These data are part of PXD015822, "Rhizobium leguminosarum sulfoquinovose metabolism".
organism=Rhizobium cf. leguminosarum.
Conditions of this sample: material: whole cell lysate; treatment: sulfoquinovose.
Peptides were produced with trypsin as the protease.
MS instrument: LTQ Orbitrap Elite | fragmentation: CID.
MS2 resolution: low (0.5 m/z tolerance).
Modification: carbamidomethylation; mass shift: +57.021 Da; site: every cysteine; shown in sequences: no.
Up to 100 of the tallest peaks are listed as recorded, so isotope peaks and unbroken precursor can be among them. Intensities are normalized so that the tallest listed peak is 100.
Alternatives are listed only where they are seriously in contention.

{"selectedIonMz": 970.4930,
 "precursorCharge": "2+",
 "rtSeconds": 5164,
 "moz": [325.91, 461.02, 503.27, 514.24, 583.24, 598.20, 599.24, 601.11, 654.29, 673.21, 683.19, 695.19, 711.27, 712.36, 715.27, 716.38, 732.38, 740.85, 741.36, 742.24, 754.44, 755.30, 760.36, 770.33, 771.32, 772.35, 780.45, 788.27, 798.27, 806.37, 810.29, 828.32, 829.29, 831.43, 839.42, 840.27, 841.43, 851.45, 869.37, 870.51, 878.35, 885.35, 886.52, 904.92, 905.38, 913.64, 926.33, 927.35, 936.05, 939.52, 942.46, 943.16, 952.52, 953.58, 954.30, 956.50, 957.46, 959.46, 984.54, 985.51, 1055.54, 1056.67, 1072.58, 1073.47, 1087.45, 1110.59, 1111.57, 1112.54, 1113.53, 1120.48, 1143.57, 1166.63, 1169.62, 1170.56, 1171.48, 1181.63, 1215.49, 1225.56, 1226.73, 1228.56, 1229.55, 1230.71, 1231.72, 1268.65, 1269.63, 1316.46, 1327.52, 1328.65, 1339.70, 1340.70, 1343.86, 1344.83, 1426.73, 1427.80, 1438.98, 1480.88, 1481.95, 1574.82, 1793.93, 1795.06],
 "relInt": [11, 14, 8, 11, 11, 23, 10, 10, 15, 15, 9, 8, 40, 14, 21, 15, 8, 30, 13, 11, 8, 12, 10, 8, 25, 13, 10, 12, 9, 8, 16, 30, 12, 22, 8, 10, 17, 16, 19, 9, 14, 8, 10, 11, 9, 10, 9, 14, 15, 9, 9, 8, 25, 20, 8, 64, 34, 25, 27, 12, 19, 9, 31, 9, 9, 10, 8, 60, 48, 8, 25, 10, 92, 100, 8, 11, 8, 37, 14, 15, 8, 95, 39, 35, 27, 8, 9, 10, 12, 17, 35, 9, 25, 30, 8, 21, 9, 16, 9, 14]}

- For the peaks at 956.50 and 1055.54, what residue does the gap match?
  With a residue mass of 99.07, valine (V) matches the gap of 99.04.

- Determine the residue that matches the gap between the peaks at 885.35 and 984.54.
  Delta = 99.19; match: valine (V) (residue mass 99.07).

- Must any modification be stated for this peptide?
  Nope.

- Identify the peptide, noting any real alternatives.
  1) DADLVSAVGGVQINYAGYK, secure

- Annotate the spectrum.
  y11 1169.62, y8 956.50, y10 1112.54, y10 isotope 1113.53, b13 1225.56, y12 1268.65, y8 isotope 957.46, y7 or b9 828.32, b11 984.54, y12 isotope 1269.63, b8 771.32, y14 1426.73, y6 715.27, y9 1055.54, b7-H2O 654.29, b13 isotope 1226.73, b8 isotope 772.35, y13 or b14 1339.70, b11 isotope 985.51, b5 514.24, b6-H2O or y5-H2O 583.24, y9 isotope 1056.67, b18 1793.93, b10 885.35

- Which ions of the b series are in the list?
  b5, b8, b10, b11, b13 and b18.